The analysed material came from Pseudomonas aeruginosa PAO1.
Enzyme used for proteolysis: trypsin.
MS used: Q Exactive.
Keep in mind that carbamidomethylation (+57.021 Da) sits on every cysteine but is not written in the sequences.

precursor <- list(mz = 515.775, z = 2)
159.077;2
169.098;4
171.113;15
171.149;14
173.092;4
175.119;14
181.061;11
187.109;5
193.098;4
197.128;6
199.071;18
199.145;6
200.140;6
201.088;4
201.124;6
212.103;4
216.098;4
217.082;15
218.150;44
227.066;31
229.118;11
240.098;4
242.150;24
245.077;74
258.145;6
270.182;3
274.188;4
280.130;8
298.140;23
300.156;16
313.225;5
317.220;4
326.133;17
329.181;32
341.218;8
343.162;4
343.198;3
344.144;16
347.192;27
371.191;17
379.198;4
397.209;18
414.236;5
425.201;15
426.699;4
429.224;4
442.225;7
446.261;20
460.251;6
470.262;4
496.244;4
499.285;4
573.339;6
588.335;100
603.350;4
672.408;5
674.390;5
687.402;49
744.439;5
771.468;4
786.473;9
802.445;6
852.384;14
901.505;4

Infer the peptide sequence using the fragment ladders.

In neutral form, the 2+ precursor at m/z 515.775 has a mass of 1029.535 Da.

Take water plus a proton (19.018) as the start and read the y series from the C-terminus:
y2 218.150: +199.132 = a gap that may be A + K (this step gives no order)
y3 347.192: +129.042 = E
y4 446.261: +99.069 = V
y6 588.335: +142.074 = perhaps A + A
y7 687.402: +99.067 = V
y8 786.473: +99.071 = V
y9 901.505: +115.032 = D
The gap from the last y ion to the whole peptide (MH+) is 129.04, which corresponds to E

b ladder as read from the N-terminus, with a proton (1.007) as the base:
b2 245.077: +244.070 = a gap that may be D + E, or M(+15.99) + P (this step gives no order)
b3 344.144: +99.067 = V

Result: EDVV[gap 142.074]VE[gap 199.132], incomplete where a mass is shown.

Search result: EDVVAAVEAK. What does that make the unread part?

AA weighs 142.074, for the gap of 142.074.
AK weighs 199.132, for the gap of 199.132.
Its calculated mass is 1029.534 Da, and the precursor gives 1029.535.

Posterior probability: 99%
Fragment assignments: 218.15 -> y2 | 347.19 -> y3 | 446.26 -> y4 | 588.34 -> y6 | 687.40 -> y7 | 786.47 -> y8 | 901.51 -> y9 | 245.08 -> b2 | 344.14 -> b3 | 200.14 -> y2-H2O | 201.12 -> y2-NH3 | 329.18 -> y3-H2O | 499.29 -> y5-H2O | 227.07 -> b2-H2O | 326.13 -> b3-H2O | 425.20 -> b4-H2O | 496.24 -> b5-H2O | 217.08 -> a2 | 171.11 -> VA internal | 171.15 -> VV-CO internal | 173.09 -> EA-CO internal | 199.15 -> VV internal | 201.09 -> EA internal | 229.12 -> VE internal | 242.15 -> VAA internal | 270.18 -> VVA internal | 300.16 -> AVE internal | 341.22 -> VVAA internal | 371.19 -> AAVE internal